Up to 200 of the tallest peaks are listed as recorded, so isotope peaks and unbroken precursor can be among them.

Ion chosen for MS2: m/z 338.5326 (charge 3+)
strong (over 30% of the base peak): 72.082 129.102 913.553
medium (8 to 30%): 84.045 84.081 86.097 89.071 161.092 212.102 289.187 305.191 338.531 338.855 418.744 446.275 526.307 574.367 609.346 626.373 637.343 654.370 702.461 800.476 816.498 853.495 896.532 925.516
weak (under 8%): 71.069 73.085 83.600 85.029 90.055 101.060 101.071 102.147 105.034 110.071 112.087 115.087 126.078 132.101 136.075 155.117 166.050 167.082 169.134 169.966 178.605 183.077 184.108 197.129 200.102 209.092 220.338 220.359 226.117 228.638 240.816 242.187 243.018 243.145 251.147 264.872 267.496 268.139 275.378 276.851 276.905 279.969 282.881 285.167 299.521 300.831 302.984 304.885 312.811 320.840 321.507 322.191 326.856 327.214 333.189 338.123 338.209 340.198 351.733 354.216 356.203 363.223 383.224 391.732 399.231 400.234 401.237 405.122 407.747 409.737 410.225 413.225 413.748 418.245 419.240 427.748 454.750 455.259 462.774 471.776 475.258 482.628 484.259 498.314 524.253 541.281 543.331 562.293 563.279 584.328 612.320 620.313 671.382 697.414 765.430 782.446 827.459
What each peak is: imm K-NH3 84.08, imm L/I 86.10, imm Q-NH3 84.05, p³⁺ 338.53, b7-NH3²⁺ 418.74, y3 289.19, y8-NH3 925.52, y2 161.09, b7 853.50, b7-H2O²⁺ 418.25, y7²⁺ 407.75, imm Q 101.07, y8²⁺ 471.78, y1 90.06, b8²⁺ 462.77, b2 200.10, b2-NH3 183.08, b3 356.20, b5 612.32, a5 584.33, imm R-NH3 112.09, b4 484.26, y7-NH3²⁺ 399.23, b3²⁺ 178.61
Peptide candidates:
  AQRQQIKAA, probability 0.99
Calculated mass: 1012.5778 Da
Mass error: -1.8 ppm
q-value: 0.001
Protein match: Annexin A1 (ANXA1, P04083)
Protein positions: 75-83
Protein's organism: Homo sapiens
Neutral mass: 1012.576 Da
Probable co-eluting peptide: VPNKKGTRL/3 at m/z 338.21, with y1 132.10, b2 197.13, y5 574.37, y6 702.46, y7 816.50, y8 913.55

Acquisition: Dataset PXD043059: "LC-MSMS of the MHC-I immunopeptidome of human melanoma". Species of origin: Homo sapiens. Recorded for this sample: extract: MHC class I immunoprecipitated peptides. No enzymatic digestion preceded the measurement of these peptides. Spectra from orbitrap.